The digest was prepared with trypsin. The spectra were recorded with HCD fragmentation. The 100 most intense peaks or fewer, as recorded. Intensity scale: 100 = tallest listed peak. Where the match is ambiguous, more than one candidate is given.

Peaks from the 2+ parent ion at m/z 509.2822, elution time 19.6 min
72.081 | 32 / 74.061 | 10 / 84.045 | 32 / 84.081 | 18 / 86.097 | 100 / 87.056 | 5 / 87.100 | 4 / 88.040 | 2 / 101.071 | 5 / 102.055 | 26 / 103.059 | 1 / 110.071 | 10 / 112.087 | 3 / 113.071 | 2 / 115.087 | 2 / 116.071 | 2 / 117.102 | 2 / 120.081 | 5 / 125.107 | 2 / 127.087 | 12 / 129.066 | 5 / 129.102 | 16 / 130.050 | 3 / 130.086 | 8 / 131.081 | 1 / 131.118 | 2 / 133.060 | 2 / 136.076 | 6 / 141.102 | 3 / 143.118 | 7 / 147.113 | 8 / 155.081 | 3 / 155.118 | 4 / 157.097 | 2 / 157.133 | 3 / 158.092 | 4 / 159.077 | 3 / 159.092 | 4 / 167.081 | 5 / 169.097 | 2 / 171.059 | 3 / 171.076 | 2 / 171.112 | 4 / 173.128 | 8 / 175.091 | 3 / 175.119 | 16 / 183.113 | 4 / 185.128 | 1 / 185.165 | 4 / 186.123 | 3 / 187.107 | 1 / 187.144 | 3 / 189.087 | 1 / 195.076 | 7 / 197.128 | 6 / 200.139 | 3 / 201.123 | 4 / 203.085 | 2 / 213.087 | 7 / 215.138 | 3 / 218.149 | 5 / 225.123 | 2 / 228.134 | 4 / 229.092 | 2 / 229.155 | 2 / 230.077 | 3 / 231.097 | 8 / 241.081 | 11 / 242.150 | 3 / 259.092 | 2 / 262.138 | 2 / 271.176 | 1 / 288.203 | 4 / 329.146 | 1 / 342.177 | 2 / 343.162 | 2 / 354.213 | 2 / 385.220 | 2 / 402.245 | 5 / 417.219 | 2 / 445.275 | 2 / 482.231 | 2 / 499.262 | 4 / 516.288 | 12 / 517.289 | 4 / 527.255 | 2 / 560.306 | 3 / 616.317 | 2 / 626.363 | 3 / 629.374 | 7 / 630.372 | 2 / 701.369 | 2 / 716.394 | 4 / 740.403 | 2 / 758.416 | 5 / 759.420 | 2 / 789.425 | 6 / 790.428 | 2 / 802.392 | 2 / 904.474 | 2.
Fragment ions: y1 at 147.113, y2 at 218.149, y4 at 445.275, y5 at 560.306, y7 at 716.394, y9 at 904.474, b2 at 201.123, y1-H2O at 129.102, y1-NH3 at 130.086, y2-H2O at 200.139, b2-H2O at 183.113, a2 at 173.128, VDN internal at 329.146, DNI internal at 343.162, imm. V at 72.081, imm. T at 74.061, imm. K-NH3 at 84.081, imm. L/I at 86.097, imm. N at 87.056, imm. D at 88.040, imm. L/I iso1 at 87.100
Likeliest peptide: LSTGVDNIAK
ID confidence: 0.99
Monoisotopic mass: 1016.5502 Da
Error: -0.4 ppm
Bond coverage: 7 of 9
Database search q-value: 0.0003
Observed mass: 1016.550 Da
Residues whose order the peaks leave open: G4-V5, N7-I8
Probably co-isolated: EEELNNLR/2 at m/z 508.75, with y1 at 175.119, b2 at 259.092, y2 at 288.203, y3 at 402.245, y4 at 516.288, y5 at 629.374, y6 at 758.416